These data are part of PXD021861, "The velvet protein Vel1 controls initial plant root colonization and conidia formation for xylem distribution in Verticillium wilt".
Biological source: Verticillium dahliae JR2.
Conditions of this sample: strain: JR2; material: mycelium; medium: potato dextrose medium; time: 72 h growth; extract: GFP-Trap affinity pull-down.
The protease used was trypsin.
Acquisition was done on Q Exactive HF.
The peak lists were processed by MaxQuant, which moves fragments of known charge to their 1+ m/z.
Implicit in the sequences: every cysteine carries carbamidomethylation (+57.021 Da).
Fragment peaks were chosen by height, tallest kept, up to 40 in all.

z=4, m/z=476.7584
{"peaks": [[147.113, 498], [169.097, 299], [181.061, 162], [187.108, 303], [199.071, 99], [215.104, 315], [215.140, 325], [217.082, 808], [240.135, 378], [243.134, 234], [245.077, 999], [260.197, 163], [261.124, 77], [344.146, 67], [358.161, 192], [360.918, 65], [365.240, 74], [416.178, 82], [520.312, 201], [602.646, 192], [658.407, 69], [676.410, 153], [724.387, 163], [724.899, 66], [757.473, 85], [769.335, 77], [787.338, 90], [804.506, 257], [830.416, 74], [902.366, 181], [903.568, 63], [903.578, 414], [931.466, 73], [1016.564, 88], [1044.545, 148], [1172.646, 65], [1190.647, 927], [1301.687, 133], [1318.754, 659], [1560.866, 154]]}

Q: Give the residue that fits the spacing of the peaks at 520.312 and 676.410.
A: They sit 156.098 apart, and that matches arginine (R) (residue mass 156.101).

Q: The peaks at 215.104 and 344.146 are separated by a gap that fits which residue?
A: Taking the difference yields 129.042, in agreement with glutamate (E), residue mass 129.043.

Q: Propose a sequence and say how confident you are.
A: VDELEKGDDVKRPYIK (very strong)

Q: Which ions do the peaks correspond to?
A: y_1 = 147.11, a_2 = 187.11, b_2 = 215.10, internal EL-CO = 215.14, internal DE-CO = 217.08, internal EL = 243.13, internal DE = 245.08, y_2 = 260.20, internal PY = 261.12, b_3 = 344.15, internal DEL = 358.16, internal KGDD = 416.18, y_4 = 520.31, y_5 = 676.41, y_12^2 = 724.39, y_6 = 804.51, y_7 = 903.58, y_10-H2O = 1172.65, y_10 = 1190.65, y_11 = 1318.75, y_13 = 1560.87

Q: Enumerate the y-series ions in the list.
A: y1, y2, y4, y5, y6, y7, y10, y11, y12 and y13.

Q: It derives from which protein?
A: Large ribosomal subunit protein eL20 domain-containing protein (VDGE_01079, A0A444SA38), residues 167 to 182; number of other genes with the same peptide: 1.